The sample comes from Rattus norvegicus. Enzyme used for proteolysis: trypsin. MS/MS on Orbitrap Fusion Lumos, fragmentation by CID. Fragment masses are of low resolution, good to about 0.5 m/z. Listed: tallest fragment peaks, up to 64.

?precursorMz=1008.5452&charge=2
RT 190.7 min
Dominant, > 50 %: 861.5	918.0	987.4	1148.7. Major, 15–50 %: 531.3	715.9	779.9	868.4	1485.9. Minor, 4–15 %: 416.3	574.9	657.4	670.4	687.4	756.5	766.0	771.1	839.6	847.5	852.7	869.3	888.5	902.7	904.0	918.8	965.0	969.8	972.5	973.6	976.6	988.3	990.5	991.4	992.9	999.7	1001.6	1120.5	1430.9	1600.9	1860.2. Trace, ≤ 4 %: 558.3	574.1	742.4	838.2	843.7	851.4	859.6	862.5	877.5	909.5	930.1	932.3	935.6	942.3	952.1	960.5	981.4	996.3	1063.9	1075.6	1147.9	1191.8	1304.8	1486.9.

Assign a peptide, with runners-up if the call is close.
* [TMT6plex]-ADDK[TMT6plex]LFPGQQYLY	confident, 99%

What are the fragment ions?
{"b2": 416.3, "b3": 531.3, "b6^2+": 574.9, "b9^2+": 715.9, "b10^2+": 779.9, "y7-NH3": 851.4, "b11^2+": 861.5, "y7": 868.4, "y7 iso1": 869.3, "b4": 888.5, "b12^2+": 918.0, "a5": 973.6, "p-H2O^2+": 999.7, "b5": 1001.6, "b6": 1148.7, "b9": 1430.9, "y10": 1485.9, "y10 iso1": 1486.9, "y11": 1600.9}